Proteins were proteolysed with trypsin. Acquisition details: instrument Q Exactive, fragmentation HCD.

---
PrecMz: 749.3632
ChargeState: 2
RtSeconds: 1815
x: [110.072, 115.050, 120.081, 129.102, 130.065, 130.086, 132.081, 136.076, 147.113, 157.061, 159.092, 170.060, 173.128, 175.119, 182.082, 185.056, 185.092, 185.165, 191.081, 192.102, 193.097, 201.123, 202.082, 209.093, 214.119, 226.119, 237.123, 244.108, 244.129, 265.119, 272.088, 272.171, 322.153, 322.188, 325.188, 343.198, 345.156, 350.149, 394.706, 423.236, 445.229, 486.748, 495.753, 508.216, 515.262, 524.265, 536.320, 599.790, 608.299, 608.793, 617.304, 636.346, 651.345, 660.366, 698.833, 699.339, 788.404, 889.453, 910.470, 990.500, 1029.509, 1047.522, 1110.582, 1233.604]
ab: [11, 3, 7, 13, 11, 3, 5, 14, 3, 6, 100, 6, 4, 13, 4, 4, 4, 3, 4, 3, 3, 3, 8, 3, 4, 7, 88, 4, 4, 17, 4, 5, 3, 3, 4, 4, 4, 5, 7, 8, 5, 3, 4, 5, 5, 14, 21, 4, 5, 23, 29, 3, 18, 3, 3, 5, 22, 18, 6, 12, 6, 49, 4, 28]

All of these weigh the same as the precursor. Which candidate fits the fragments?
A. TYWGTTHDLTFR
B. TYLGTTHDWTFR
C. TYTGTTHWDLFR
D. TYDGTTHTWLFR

It's A: TYWGTTHDLTFR. Totals of matched b and y ions: 18 for A, 7 for B, 6 for C and 6 for D.

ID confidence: almost certain
Ion assignments: 159.092 = imm. W | 237.123 = a2 | 1047.522 = y9 | 617.304 = y10^2 | 1233.604 = y10 | 608.793 = y10-NH3^2 | 788.404 = y6 | 536.320 = y4 | 651.345 = y5 | 889.453 = y7 | 265.119 = b2 | 136.076 = imm. Y | 524.265 = y9^2 | 175.119 = y1 | 990.500 = y8 | 110.072 = imm. H | 423.236 = y3 | 394.706 = y6^2 | 120.081 = imm. F | 1029.509 = y9-H2O | 508.216 = b4 | 445.229 = y7^2 | 608.299 = y10-H2O^2 | 350.149 = internal YW | 515.262 = y9-H2O^2 | 345.156 = internal WGT | 495.753 = y8^2 | 244.108 = internal WG | 486.748 = y8-H2O^2 | 322.153 = internal YW-CO | 698.833 = y11^2 | 322.188 = y2